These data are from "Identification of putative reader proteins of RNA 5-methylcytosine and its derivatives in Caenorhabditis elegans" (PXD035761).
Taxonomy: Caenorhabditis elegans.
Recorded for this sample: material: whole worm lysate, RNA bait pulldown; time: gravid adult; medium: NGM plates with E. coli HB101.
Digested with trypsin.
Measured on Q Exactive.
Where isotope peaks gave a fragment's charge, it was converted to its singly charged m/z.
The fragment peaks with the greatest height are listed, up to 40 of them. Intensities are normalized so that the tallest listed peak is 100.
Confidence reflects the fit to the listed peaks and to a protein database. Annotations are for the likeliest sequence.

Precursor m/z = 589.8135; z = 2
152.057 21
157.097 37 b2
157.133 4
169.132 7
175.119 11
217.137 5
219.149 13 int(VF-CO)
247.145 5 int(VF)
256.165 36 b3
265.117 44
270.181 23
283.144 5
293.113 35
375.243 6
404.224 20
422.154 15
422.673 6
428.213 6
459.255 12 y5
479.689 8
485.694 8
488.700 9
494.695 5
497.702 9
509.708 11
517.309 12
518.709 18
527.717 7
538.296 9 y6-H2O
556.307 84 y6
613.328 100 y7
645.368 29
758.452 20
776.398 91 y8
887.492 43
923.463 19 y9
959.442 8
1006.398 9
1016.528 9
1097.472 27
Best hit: GVVFYGPPGTGK
Estimated confidence: 99%
Modified residues: none
Monoisotopic mass: 1177.6132 Da
Mass error: -0.6 ppm
Cleavages seen: 6 of 11
Protein: Tat-binding homolog 7 (lex-1, P54816)
Residues: 427-438
Observed mass: 1177.612 Da